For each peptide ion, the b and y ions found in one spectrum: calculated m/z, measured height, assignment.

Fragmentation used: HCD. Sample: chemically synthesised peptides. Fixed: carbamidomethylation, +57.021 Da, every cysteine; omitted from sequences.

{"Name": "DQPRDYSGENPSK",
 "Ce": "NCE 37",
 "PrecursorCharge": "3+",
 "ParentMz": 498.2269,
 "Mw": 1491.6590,
 "mz_array": [147.11, 234.14, 244.09, 306.64, 331.20, 445.24, 460.20, 497.25, 574.28, 576.77, 612.27, 625.29, 631.30, 718.34, 775.34, 862.37, 881.40, 919.39, 996.43, 1048.43],
 "intensity_array": [29, 33, 40, 1, 99, 23, 16, 5, 7, 4, 13, 100, 32, 16, 4, 1, 3, 93, 4, 4],
 "assignment": ["y1", "y2", "b2", "b5²⁺", "y3", "y4", "b8²⁺", "b4", "y5", "y10²⁺", "b5", "y11²⁺", "y6", "y7", "b6", "b7", "y8", "b8", "y9", "b9"]}

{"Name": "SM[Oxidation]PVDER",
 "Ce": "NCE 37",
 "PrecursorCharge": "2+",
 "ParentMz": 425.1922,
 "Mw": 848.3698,
 "mz_array": [175.12, 235.07, 304.16, 308.16, 419.19, 518.26, 615.31],
 "intensity_array": [34, 9, 100, 4, 11, 10, 63],
 "assignment": ["y1", "b2", "y2", "y5²⁺", "y3", "y4", "y5"]}

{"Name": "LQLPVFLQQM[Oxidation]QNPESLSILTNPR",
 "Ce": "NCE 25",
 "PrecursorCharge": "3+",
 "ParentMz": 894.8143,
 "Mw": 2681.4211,
 "mz_array": [242.15, 272.17, 355.23, 386.21, 487.26, 551.36, 600.35, 613.84, 698.42, 713.43, 800.46, 811.51, 913.55, 936.47, 939.57, 1000.58, 1066.54, 1214.66, 1226.67, 1456.76],
 "intensity_array": [85, 62, 77, 31, 54, 54, 100, 62, 62, 46, 92, 38, 31, 8, 15, 46, 8, 8, 77, 31],
 "assignment": ["b2", "y2", "b3", "y3", "y4", "b5", "y5", "y11²⁺", "b6", "y6", "y7", "b7", "y8", "y16²⁺", "b8", "y9", "y18²⁺", "b10", "y11", "b12"]}

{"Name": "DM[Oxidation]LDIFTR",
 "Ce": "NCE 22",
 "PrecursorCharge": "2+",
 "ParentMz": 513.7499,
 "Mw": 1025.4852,
 "mz_array": [175.12, 263.07, 276.17, 376.15, 423.24, 456.24, 491.18, 536.32, 604.26, 651.35, 751.33, 764.43],
 "intensity_array": [6, 100, 12, 22, 40, 10, 21, 27, 7, 66, 2, 87],
 "assignment": ["y1", "b2", "y2", "b3", "y3", "y7²⁺", "b4", "y4", "b5", "y5", "b6", "y6"]}

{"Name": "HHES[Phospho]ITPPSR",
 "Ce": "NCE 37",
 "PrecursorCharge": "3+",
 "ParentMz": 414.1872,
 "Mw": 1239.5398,
 "mz_array": [175.12, 180.11, 228.63, 262.15, 275.13, 359.20, 404.17, 456.26, 490.21, 557.30],
 "intensity_array": [42, 3, 19, 7, 53, 79, 9, 100, 4, 7],
 "assignment": ["y1", "y3²⁺", "y4²⁺", "y2", "b2", "y3", "b3", "y4", "b8²⁺", "y5"]}